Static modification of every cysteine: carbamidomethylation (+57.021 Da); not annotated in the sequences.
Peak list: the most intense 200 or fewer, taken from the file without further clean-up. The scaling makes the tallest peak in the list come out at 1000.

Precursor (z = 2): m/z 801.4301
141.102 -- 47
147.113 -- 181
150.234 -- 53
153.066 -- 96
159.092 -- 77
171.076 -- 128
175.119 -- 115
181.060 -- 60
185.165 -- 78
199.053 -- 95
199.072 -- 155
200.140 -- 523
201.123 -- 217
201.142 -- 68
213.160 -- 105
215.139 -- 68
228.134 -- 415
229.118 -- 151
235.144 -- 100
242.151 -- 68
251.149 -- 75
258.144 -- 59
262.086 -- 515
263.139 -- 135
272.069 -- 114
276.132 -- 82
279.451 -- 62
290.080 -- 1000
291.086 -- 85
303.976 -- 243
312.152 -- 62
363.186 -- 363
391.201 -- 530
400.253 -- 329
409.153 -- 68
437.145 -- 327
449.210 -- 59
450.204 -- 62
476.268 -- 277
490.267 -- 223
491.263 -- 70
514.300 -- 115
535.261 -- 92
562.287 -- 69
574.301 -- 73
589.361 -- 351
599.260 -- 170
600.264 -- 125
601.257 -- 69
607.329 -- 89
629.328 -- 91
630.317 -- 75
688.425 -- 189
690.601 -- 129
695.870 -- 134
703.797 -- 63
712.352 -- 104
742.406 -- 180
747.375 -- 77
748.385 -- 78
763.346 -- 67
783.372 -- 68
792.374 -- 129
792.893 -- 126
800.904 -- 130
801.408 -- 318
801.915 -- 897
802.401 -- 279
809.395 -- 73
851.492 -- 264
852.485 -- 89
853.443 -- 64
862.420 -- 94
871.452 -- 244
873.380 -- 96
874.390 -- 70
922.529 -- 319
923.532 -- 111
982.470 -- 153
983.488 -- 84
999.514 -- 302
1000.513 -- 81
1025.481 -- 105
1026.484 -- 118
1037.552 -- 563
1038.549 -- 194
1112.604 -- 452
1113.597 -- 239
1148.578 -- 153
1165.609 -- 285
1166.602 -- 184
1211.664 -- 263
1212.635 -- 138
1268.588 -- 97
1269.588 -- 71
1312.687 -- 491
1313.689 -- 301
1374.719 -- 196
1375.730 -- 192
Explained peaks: 147.113: y1 +K, 400.253: y4 +PGV, 514.300: y5 +N, 629.328: y6 +D, 742.406: y7 +L, 871.452: y8 +E, 999.514: y9 +Q, 1112.604: y10 +L, 1211.664: y11 +V, 1374.719: y12 +Y, 228.134: b2 +NI, 391.201: b3 +Y, 490.267: b4 +V, 853.443: y8-H2O, 982.470: y9-NH3, 491.263: y9-H2O++, 200.140: a2, 201.142: a2 M+1, 1000.513: y9 M+1, 1375.730: y12 M+1
Possible sequences:
* NIYVLQELDNPGVK (99%)
Modified residues: none | Theoretical neutral mass: 1600.8461 Da | Precursor error: -0.3 ppm | Intensity explained: 26% | Cleavages seen: 10 of 13 | Neutral mass: 1600.846 Da | Order taken from the database: N1-I2, P11-V13
Likely co-fragmented peptide: CEFQDAYVLLSEK/2 at m/z 801.38, with 290.080: b2, 363.186: y3, 476.268: y4, 688.425: y6, 851.492: y7, 922.529: y8, 1037.552: y9, 1165.609: y10, 1312.687: y11

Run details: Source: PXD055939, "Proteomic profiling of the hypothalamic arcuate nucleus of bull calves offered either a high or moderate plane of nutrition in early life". The specimen is from Bos taurus. Conditions of this sample: material: hypothalamic arcuate nucleus. Enzyme used for proteolysis: trypsin. Note that the data were acquired on Q Exactive HF with HCD fragmentation.